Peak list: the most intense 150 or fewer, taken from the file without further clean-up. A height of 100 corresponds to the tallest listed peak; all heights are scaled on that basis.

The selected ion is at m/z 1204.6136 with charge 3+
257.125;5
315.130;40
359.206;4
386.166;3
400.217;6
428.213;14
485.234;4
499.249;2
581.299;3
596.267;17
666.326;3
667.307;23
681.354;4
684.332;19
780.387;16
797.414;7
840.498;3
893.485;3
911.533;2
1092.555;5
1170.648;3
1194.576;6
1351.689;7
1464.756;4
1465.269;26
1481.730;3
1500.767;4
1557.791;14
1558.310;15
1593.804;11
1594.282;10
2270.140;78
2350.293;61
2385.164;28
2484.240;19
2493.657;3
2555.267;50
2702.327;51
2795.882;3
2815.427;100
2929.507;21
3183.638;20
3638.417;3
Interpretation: AQDIANAILFAVDSPHYVNVNEIMLRPTSQER
Confidence: probable
Chemical formula: C158H251N45O50S
Theoretical neutral mass: 3610.8202 Da
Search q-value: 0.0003
Organism: Nitrososphaera viennensis
Annotation:
2270.14	y19
2385.16	y20
2484.24	y21
2555.27	y22
2702.33	y23
1351.69	y23 2+
2815.43	y24
1464.76	y25 2+
315.13	b3
428.21	b4
499.25	b5
684.33	b7
797.41	b8
596.27	b6-NH3
666.33	b7-H2O
667.31	b7-NH3
780.39	b8-NH3
400.22	a4
257.13	ANA internal

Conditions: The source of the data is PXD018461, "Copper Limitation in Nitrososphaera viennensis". The sample was sourced from Nitrososphaera viennensis EN76. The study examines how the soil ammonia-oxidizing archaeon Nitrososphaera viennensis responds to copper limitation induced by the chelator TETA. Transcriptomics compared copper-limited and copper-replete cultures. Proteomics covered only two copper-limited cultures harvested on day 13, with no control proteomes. Sample details: strain: EN76; material: cells; treatment: copper limitation (TETA chelator); time: 13 days; extract: TRIzol protein extract. Enzyme: trypsin. Acquisition instrument: Q Exactive Plus. Fragments with a clear isotope pattern were recalculated as singly charged ions.